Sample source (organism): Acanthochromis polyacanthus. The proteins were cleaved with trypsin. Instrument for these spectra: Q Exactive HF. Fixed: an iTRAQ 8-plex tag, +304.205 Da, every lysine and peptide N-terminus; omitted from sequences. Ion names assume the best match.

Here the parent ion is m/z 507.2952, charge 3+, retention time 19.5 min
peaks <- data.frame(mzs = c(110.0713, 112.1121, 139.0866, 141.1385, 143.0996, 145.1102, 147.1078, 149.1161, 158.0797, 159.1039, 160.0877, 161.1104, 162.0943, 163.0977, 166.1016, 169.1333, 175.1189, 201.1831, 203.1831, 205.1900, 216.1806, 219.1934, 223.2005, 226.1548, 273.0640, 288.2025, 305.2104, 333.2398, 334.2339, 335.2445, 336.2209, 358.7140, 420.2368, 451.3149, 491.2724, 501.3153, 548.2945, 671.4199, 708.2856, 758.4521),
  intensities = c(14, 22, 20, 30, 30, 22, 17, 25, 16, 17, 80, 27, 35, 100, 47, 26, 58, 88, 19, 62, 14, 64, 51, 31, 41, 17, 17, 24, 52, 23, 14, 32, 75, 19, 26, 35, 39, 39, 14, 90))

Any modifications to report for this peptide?
No modification to report.

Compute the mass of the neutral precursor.
Neutral mass = 3 × (m/z − 1.00728) = 1518.864 Da.

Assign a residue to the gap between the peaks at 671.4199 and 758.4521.
Peak-to-peak difference 87.0322; matches serine (S), residue mass 87.0320.

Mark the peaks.
mz,ion
175.1189,y1
288.2025,y2
501.3153,y4
671.4199,y6
758.4521,y7
420.2368,b1
491.2724,b2
548.2945,b3
305.2104,cleaved tag

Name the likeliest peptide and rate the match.
DAGTISGLNVLR
Confidence in the match: near certain
Other candidates: none found

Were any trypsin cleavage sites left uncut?
No site was missed.

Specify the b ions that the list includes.
b1, b2 and b3.